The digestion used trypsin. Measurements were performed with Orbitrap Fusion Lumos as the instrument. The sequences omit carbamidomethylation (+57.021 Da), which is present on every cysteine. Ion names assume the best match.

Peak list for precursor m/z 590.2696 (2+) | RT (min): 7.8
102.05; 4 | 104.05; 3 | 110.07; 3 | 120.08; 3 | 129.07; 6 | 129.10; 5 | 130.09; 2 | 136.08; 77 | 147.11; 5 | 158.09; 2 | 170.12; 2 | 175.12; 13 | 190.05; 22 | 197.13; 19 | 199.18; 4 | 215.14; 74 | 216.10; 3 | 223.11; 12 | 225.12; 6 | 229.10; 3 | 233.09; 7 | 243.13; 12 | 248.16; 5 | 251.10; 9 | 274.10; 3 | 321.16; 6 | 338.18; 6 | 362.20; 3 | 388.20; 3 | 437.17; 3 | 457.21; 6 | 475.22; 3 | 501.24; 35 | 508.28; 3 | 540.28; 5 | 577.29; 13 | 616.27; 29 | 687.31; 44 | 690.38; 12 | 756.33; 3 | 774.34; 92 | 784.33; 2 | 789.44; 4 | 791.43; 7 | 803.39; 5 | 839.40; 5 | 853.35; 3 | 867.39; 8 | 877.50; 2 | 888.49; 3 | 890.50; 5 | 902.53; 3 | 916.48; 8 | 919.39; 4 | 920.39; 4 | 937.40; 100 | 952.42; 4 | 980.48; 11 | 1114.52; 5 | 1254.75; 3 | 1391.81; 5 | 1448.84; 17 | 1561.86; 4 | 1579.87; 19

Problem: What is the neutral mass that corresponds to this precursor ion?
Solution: 1178.525 Da, from (m/z − 1.00728) × 2.

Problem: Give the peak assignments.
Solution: y(1) +R = 175.12, y(2) +Y = 338.18, y(3) +Y = 501.24, y(4) +D = 616.27, y(5) +A = 687.31, y(6) +S = 774.34, y(7) +Y = 937.40, b(2) +EI = 243.13, y(1)-NH3 = 158.09, y(2)-NH3 = 321.16, y(6)-H2O = 756.33, y(7)-H2O = 919.39, b(2)-H2O = 225.12, a(1) = 102.05, a(2) = 215.14, int YS-CO = 223.11, int YS-H2O = 233.09, int YS = 251.10, int SAD = 274.10, int YSAD = 437.17, Y immonium = 136.08, y(7)-H2O isotope = 920.39

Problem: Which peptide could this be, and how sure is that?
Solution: EIYSADYYR, 0.99

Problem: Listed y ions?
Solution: y1, y2, y3, y4, y5, y6 and y7.

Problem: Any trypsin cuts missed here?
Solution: Count: 0.

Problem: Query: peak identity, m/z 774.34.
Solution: Ion: y(6). m/z: 774.34. Corresponds to the last 6 residues (SADYYR), charge 1+.